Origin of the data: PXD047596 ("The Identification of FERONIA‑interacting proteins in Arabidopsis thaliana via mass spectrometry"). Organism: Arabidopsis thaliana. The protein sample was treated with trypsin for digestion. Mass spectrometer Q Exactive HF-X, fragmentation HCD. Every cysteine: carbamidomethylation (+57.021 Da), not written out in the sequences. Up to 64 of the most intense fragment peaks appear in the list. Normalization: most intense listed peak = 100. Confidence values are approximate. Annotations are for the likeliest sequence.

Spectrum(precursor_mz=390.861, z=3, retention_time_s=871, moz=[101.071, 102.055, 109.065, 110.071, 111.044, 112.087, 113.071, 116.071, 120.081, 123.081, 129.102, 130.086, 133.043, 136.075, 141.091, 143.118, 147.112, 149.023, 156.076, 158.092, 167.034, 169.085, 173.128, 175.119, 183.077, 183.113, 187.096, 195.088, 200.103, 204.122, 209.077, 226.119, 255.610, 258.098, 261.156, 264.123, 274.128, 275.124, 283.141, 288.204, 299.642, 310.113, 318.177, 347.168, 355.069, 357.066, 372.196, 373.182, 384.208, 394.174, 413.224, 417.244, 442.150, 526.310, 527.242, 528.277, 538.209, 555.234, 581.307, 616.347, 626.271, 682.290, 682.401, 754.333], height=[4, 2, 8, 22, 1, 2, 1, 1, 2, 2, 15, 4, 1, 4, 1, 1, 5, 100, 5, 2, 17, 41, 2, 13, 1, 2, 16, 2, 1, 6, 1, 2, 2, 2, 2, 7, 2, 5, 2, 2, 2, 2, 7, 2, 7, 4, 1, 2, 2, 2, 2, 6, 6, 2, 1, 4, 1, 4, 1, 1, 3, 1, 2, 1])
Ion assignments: 101.071 [immonium Q]; 110.071 [immonium H]; 129.102 [y1-H2O]; 130.086 [y1-NH3]; 133.043 [a1]; 147.112 [y1]; 261.156 [y2]; 318.177 [y3]; 417.244 [y4]; 442.150 [b4]; 527.242 [a5]; 528.277 [y5-NH3]; 555.234 [b5]; 616.347 [y6]; 626.271 [b6]; 754.333 [b7]
Interpretation: CSHGIAQVGNK (very high)
Modified residues: only the fixed ones
Molecular formula: C47H79N17O16S
Calculated monoisotopic mass: 1169.5611 Da
Share of listed intensity explained: 23%
Backbone bonds with an ion: 7 of 10
Neutral mass: 1169.561 Da